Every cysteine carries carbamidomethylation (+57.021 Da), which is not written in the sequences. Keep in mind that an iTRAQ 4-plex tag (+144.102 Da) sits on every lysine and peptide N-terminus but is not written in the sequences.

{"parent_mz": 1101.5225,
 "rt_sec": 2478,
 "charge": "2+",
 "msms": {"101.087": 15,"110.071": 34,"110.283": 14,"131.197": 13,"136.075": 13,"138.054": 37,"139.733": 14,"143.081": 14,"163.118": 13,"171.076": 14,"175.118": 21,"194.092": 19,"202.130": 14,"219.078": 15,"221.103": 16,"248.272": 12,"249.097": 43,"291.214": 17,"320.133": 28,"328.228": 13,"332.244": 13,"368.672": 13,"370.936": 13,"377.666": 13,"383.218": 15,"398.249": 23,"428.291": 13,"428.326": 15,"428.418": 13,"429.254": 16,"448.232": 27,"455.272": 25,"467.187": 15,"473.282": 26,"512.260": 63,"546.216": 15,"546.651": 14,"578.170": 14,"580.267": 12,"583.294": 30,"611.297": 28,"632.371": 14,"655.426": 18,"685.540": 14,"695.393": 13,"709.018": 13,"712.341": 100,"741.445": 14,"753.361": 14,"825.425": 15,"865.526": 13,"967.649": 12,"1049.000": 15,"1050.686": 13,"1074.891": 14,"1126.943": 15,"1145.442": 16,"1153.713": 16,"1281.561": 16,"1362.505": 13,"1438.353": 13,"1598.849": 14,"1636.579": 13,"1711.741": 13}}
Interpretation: THEAEIVEGENHTYCIR
Certainty: 99%
Mods: only the fixed ones
Elemental formula: C90[13C]3H144N27[15N]O32S
Theoretical neutral mass: 2201.0293 Da
Precursor mass error: +0.5 ppm
Share of listed intensity explained: 30%
Backbone bonds with an ion: 8 of 16
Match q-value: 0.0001
Protein match: Filamin-A (FLNA, P21333)
Location: 2185-2201
Measured neutral mass: 2201.030 Da
Stretches of unproven order: T1-H2, V7-T13, C15-I16
Assigned peaks: 175.12 is y1; 448.23 is y3; 611.30 is y4; 383.22 is b2; 512.26 is b3; 583.29 is b4; 712.34 is b5; 825.43 is b6; 467.19 is internal HEAE; 110.07 is Imm-H; 136.08 is Imm-Y

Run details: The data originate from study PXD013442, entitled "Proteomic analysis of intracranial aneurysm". The sample was sourced from Homo sapiens. Sample conditions: material: brain vessel tissue; groups in itraq mix: control and three intracranial aneurysm subgroups (pooled). Digested with trypsin. Acquisition: HCD on LTQ Orbitrap.